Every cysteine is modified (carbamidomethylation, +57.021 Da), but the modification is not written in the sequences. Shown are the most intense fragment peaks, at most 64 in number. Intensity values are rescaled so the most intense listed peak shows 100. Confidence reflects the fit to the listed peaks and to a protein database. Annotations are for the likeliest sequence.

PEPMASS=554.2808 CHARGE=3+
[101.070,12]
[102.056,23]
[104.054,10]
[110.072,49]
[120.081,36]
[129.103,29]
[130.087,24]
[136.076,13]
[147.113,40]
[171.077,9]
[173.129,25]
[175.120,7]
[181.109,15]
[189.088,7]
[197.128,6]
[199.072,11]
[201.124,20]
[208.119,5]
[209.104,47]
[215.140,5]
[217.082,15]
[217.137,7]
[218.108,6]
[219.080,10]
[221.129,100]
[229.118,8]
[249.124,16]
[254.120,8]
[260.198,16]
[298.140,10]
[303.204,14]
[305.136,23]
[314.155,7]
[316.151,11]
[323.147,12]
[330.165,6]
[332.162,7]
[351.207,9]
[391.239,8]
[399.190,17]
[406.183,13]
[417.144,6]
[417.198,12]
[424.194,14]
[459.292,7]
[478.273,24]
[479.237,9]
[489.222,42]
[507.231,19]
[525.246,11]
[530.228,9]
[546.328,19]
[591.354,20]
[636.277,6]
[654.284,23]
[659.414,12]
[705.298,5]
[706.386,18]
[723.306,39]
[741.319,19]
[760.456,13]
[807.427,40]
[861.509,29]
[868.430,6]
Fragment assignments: 102.06: immonium E, 104.05: immonium M, 110.07: immonium H, 129.10: y1-H2O, 130.09: y1-NH3, 147.11: y1, 173.13: internal SI-CO, 181.11: a2, 189.09: internal ES-CO, 197.13: internal IT-H2O, 199.07: internal ES-H2O, 201.12: internal SI, 209.10: b2, 215.14: internal IT, 217.08: internal ES, 219.08: internal SM, 229.12: internal DI, 254.12: b5-H2O(2+), 260.20: y2, 298.14: internal DIS-H2O, 305.14: b3-H2O, 316.15: internal DIS, 323.15: b3, 330.17: internal ESI, 391.24: y3, 406.18: b4-H2O, 417.20: internal SITD, 424.19: b4, 478.27: y4, 507.23: b5-H2O, 525.25: b5, 591.35: y5, 636.28: b6-H2O, 654.28: b6, 706.39: y6, 723.31: b7-H2O, 741.32: b7, 807.43: y7
Match: HANTTESITDISMIK
Probability correct: 99%
Modified residues: none
Calculated monoisotopic mass: 1659.8138 Da
Backbone bonds with an ion: 13 of 14
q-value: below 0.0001
Observed mass: 1659.821 Da

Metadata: Sample conditions: material: cell pellet. The digestion used trypsin. Acquisition was done on Q Exactive.